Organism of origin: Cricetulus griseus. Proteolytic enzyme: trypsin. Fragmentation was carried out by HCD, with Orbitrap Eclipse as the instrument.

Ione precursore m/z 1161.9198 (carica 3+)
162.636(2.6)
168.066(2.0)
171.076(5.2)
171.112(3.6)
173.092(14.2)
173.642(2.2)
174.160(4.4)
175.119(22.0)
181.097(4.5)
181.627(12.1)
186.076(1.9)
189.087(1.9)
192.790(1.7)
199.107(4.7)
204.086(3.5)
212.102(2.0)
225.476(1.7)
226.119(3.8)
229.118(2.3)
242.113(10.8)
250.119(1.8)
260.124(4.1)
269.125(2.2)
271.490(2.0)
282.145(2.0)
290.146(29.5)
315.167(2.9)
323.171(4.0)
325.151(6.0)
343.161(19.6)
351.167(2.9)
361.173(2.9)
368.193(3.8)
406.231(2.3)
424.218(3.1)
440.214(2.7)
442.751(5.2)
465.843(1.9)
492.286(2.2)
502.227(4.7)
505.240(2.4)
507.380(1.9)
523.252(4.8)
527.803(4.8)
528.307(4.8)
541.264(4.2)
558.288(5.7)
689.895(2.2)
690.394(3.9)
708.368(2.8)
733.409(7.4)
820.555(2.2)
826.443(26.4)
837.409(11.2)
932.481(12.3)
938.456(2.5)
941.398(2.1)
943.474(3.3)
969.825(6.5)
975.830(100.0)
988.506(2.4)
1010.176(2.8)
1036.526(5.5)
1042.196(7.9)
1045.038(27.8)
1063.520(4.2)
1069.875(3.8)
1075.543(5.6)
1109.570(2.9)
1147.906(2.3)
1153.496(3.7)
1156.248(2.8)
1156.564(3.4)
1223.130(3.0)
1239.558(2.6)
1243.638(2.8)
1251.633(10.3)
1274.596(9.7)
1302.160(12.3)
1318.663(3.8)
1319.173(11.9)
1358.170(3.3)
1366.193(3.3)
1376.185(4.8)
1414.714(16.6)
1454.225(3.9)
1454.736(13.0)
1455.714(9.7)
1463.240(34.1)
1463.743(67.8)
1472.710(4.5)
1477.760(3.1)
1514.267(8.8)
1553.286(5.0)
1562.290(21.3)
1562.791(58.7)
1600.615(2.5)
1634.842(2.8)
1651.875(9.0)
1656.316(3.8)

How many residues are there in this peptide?
34 residues in total.

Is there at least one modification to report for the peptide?
Yes, this peptide carries deamidation on N19.

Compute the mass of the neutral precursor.
M = (m/z − 1.00728) × 3 = 3482.738 Da.

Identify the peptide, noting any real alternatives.
- TASTPTPPQTGGGLEPQPN[+0.9840]GESPQVAVIIRPDDR	0.99

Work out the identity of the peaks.
internal ST-H2O (171.08), internal GL (171.11), b2 (173.09), y1 (175.12), internal TP-H2O (181.10), internal ST (189.09), internal TP (199.11), internal PQ (226.12), b3-H2O (242.11), b3 (260.12), y2 (290.15), internal PPQ (323.17), b4-H2O (343.16), b4 (361.17), internal TPPQ (424.22), b5-H2O (440.21), y7 2+ (442.75), y8 2+ (492.29), y4 (502.23), y9 2+ (527.80), y9 2+ isotope (528.31), b6-H2O (541.26), y12 2+ (689.90), y13 2+ (733.41), y15 2+ (826.44), y17 2+ (932.48), y19-NH3 2+ (1036.53), y19 2+ (1045.04), y31 3+ (1075.54), parent-NH3 3+ (1156.25), y23 2+ (1223.13), y24 2+ (1251.63), y25 2+ (1302.16), y26 2+ (1366.19), y27 2+ (1414.71), y28-H2O 2+ (1454.23), y28-NH3 2+ (1454.74), y28 2+ (1463.24), y28 2+ isotope (1463.74), y30-H2O 2+ (1553.29), y30 2+ (1562.29), y30 2+ isotope (1562.79), y15-NH3 (1634.84), y15 (1651.88), y32 2+ (1656.32)